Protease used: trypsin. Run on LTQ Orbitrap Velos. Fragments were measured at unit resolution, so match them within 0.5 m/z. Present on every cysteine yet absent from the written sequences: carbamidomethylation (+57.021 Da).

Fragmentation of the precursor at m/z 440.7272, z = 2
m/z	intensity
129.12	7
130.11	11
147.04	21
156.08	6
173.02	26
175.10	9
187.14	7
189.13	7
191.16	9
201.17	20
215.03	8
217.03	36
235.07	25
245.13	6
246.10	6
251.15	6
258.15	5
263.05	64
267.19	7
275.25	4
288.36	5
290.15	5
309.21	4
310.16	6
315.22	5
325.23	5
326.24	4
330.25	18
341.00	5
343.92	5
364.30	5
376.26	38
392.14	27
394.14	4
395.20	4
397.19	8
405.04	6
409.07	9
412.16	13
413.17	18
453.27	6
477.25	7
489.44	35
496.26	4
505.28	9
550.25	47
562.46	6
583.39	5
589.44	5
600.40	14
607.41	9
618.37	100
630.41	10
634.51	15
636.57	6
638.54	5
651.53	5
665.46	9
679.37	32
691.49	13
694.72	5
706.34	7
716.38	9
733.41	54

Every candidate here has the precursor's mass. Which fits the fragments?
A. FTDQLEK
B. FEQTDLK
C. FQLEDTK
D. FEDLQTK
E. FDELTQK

FDELTQK, labeled E. The number of matched b and y ions is 3 for A, 3 for B, 2 for C, 7 for D and 11 for E.

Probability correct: 0.99
Peaks accounted for: 129.12: y1-H2O | 130.11: y1-NH3 | 147.04: y1 | 235.07: a2 | 258.15: y2-NH3 | 263.05: b2 | 275.25: y2 | 376.26: y3 | 392.14: b3 | 477.25: a4 | 489.44: y4 | 505.28: b4 | 600.40: y5-H2O | 618.37: y5 | 706.34: a6 | 716.38: b6-H2O or y6-NH3 | 733.41: y6